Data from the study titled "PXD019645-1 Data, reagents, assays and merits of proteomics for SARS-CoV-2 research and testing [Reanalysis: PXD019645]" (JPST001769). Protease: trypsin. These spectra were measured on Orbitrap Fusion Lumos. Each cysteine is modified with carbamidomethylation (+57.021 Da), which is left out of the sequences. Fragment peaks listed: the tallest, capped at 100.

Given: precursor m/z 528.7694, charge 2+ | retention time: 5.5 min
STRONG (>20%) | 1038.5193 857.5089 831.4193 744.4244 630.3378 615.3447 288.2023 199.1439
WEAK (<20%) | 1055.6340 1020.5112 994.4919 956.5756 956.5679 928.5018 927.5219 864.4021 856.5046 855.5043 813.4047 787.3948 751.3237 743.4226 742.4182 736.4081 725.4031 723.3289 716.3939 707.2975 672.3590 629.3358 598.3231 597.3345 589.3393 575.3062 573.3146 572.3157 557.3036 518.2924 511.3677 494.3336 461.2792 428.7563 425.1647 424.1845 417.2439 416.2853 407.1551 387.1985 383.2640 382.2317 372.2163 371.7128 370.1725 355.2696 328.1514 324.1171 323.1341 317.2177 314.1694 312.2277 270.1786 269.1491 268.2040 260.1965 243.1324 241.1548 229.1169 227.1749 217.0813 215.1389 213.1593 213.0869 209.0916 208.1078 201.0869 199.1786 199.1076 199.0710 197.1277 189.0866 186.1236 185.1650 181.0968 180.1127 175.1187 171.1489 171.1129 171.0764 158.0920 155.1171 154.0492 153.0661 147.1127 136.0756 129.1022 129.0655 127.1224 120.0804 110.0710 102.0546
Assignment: QPDTPTELR
Conf.: 0.99
Modifications: none
Precursor mass error: -0.5 ppm
Bond coverage: 7 of 8
Measured neutral mass: 1055.524 Da
Order not fixed by the main ion series: Q1-P2
Matched peaks:
y5: 615.3447
y2: 288.2023
y7: 831.4193
y1: 175.1187
b2-NH3: 209.0916
b2-H2O: 208.1078
y6: 716.3939
b7-H2O: 751.3237
y4: 518.2924
b4-NH3: 425.1647
b3-NH3: 324.1171
b3-H2O: 323.1341
y3: 417.2439
y7-H2O: 813.4047
y5-NH3: 598.3231
y5-H2O: 597.3345
b8-H2O: 864.4021
b4-H2O: 424.1845
y1-NH3: 158.0920
PTE internal: 328.1514
immonium E: 102.0546